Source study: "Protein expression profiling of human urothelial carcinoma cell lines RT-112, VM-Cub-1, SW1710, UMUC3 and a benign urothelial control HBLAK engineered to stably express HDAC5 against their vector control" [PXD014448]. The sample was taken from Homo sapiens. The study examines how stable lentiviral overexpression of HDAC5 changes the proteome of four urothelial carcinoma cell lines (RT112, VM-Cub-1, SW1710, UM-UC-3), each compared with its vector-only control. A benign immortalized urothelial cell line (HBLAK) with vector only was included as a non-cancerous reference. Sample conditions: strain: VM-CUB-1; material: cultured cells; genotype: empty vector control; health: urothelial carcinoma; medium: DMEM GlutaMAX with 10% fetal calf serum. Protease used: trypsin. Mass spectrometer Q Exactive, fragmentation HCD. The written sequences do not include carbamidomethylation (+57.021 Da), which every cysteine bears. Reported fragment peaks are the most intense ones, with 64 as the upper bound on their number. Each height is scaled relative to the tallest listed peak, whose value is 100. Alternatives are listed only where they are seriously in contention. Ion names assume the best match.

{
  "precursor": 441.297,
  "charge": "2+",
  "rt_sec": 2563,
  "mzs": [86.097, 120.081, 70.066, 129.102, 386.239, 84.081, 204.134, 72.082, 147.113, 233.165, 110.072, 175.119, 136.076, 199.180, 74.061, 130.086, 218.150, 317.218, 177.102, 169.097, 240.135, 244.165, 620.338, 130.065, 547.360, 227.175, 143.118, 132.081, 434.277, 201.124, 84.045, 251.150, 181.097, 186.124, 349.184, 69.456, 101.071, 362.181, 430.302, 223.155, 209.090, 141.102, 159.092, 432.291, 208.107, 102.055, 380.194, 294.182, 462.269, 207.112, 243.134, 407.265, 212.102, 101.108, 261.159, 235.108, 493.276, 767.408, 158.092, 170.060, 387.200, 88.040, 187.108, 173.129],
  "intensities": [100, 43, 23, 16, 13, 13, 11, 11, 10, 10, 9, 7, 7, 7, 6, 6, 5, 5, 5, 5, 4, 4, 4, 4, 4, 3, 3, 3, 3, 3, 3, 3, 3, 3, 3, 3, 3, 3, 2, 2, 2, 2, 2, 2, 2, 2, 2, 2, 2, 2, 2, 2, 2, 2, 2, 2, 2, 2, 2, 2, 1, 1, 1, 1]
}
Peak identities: y(1) +K (147.113); y(2) +G (204.134); y(3) +I (317.218); y(4) +I (430.302); y(1)-H2O (129.102); y(1)-NH3 (130.086); y(2)-H2O (186.124); y(2)-NH3 (187.108); b(2)-H2O (208.107); b(2)-NH3 (209.090); b(4)-H2O (434.277); b(5)-H2O (547.360); a(1) (101.071); precursor-H2O^2+ (432.291); int LL-CO (199.180); int LL (227.175); imm P (70.066); imm Q-NH3 (84.045); imm K-NH3 (84.081); imm L/I (86.097); imm K (101.108)
Assignment: QPLLIIGK, probability 99%
Modifications: none
Theoretical neutral mass: 880.5746 Da
Share of listed intensity explained: 53%
Cleavages seen: 4 of 7
Protein's organism: Homo sapiens
Order not shown by the fragments: Q1-L4
Probable co-eluting peptide: HIEIFTDLSSR (3+, m/z 439.90): y(1) (175.119); b(2) (251.150); y(3) (349.184); b(3) (380.194); y(4) (462.269); b(4) (493.276)